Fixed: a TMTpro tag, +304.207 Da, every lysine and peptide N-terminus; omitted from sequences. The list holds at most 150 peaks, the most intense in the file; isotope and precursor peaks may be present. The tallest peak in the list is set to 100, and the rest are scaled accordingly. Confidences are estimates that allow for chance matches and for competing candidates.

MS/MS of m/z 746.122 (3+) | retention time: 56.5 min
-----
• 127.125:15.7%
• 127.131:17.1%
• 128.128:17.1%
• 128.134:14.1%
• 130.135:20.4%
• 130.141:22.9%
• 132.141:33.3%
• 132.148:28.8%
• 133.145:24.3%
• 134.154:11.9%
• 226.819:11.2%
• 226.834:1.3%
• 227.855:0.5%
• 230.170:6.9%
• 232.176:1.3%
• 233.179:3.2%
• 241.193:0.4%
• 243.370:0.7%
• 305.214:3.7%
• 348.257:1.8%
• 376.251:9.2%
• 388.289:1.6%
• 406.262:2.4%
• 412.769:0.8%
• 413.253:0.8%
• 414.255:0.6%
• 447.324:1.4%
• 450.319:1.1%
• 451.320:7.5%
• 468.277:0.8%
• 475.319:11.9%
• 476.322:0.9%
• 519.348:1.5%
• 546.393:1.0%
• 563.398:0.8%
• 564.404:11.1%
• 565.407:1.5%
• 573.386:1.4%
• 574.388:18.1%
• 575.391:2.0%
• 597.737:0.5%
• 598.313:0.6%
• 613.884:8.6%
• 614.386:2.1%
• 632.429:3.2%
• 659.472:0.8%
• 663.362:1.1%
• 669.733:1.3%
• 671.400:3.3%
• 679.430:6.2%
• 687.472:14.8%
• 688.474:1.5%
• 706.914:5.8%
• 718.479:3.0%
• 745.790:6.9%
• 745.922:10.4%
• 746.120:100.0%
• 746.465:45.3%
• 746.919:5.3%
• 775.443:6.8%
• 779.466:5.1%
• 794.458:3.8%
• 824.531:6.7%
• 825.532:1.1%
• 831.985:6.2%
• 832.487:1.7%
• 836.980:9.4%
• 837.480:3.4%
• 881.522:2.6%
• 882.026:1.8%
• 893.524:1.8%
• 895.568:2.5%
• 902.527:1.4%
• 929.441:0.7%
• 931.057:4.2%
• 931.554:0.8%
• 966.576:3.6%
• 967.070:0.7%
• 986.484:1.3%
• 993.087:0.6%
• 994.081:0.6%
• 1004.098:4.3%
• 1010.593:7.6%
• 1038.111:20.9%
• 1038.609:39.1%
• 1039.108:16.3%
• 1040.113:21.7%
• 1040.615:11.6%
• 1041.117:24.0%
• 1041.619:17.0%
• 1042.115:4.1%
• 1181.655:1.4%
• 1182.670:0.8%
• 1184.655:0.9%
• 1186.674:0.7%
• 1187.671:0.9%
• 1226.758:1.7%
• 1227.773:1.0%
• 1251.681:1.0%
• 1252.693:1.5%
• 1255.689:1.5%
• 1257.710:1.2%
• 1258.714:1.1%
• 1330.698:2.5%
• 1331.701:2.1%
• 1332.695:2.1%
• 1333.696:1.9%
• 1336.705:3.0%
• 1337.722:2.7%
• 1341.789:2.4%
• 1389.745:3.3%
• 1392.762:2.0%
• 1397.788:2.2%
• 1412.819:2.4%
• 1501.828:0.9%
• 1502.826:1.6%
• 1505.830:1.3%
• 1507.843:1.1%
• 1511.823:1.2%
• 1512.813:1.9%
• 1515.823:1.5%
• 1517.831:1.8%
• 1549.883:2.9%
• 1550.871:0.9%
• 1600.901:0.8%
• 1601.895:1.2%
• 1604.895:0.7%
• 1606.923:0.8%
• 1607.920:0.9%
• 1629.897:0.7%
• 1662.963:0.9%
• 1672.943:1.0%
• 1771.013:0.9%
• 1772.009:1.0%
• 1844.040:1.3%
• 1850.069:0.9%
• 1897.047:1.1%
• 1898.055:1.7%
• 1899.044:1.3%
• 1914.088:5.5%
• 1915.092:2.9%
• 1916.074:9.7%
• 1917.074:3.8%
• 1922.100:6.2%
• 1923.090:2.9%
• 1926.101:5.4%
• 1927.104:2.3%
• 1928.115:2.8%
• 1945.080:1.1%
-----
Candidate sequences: {"AVVIHADKDDLK": "firm, 99%"}
Formula: C82[13C]21H173N19[15N]6O28 | Matched intensity: 57% | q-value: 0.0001 | Source protein: Superoxide dismutase [Cu-Zn] (sodC, Q6MR06) | Protein positions: 159-170 | Residues whose order the peaks leave open: none
Assignments:
746.120	precursor+++
132.141	tag reporter
132.148	tag reporter
133.145	tag reporter
130.141	tag reporter
130.135	tag reporter
574.388	b3
127.131	tag reporter
128.128	tag reporter
127.125	tag reporter
687.472	b4
128.134	tag reporter
134.154	tag reporter
475.319	b2
564.404	y2
836.980	b10++
376.251	b1
613.884	y5++
1010.593	b7
451.320	y1
775.443	y8++
824.531	b5
831.985	y9++
679.430	y3
706.914	y7++
779.466	b9++
931.057	y11++
794.458	y4
305.214	whole tag
837.480	b10++ isotope
671.400	y6++
1549.883	y8
881.522	y10++
895.568	b6
1341.789	y6
1412.819	y7
614.386	y5++ isotope
575.391	b3 isotope
882.026	y10++ isotope
893.524	b11++
348.257	a1
832.487	y9++ isotope
1226.758	y5
565.407	y2 isotope
688.474	b4 isotope
447.324	a2
825.532	b5 isotope
663.362	internal DKD
1672.943	b10
546.393	a3
476.322	b2 isotope
1662.963	y9
659.472	a4
931.554	y11++ isotope
412.769	b5++

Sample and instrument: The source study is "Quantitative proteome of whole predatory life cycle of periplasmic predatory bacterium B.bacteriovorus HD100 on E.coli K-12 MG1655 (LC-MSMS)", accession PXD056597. The sample is from Bdellovibrio bacteriovorus HD100. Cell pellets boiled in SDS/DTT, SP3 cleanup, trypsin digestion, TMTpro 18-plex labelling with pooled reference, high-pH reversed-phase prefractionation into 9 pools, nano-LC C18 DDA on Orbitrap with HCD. Sample conditions: strain: HD100 and K-12 MG1655; material: cell pellet; genotype: wild type; medium: Ca/HEPES buffer. Protease used: trypsin. Instrument of acquisition: Orbitrap Fusion Lumos.